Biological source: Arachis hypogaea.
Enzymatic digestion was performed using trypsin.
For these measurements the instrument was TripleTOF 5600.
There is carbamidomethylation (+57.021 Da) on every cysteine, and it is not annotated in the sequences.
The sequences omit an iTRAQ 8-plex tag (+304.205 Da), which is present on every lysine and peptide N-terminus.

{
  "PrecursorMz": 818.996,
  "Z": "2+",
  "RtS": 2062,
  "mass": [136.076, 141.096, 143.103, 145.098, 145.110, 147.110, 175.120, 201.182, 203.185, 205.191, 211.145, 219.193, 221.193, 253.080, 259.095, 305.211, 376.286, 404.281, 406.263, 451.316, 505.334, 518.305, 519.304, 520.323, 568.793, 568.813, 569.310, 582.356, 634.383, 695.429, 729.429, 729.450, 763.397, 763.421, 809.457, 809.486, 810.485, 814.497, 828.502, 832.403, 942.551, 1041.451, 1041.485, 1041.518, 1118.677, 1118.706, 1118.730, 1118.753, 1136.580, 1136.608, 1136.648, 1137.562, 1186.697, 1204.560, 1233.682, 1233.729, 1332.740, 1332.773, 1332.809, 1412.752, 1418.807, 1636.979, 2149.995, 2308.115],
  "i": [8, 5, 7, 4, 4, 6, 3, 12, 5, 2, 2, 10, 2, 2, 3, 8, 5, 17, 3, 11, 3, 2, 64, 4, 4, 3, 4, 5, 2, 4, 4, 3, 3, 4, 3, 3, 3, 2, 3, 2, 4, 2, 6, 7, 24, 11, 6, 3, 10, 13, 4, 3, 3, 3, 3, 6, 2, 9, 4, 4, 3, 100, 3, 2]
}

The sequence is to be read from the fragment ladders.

The neutral mass of the precursor (m/z 818.996, 2+) is 1635.977 Da.

The y series goes from the C-terminus, and its starting value is water plus a proton (19.018):
y1 451.316: +432.298 = K(+304.21)
y2 582.356: +131.040 = M
y4 809.486: +227.130 = tentatively A + R, or L/I + N, or Q + V, order unknown
y ion 1118.677: +309.191 = an unresolved gap
From the end of the y ladder to the whole peptide (MH+): 518.31 = tentatively D + V, after taking off the terminal +304.21, order unknown

b series | from N-terminus | start H+ (1.007):
b1 404.281: +403.274 = V with the terminal +304.21
b2 519.304: +115.023 = D
b4 729.450: +210.146 = tentatively L/I + P, order unknown
b5 828.502: +99.052 = V
b6 942.551: +114.049 = N
Remaining mass between the last b ion and MH+ - H2O: 676.42 = an unresolved gap

From b 942.551, y 582.356 and the neutral mass: 113.08 = L/I

The steps fix VD<gap 210.146>VNLMK, where a mass stands for residues that they leave open. L is written for L/I.

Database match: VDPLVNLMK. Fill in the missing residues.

210.146: PL, 210.137 by calculation
Whole peptide: calculated 1635.984 Da, measured 1635.977.

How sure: very high
Ions assigned: 451.316 y1 +K; 582.356 y2 +M; 809.486 y4 +NL; 1118.677 y7 +PLV; 1233.729 y8 +D; 404.281 b1 +V; 519.304 b2 +D; 729.450 b4 +PL; 828.502 b5 +V; 942.551 b6 +N; 1186.697 b8 +LM; 376.286 a1; 810.485 p-NH3++; 1636.979 p; 305.211 whole tag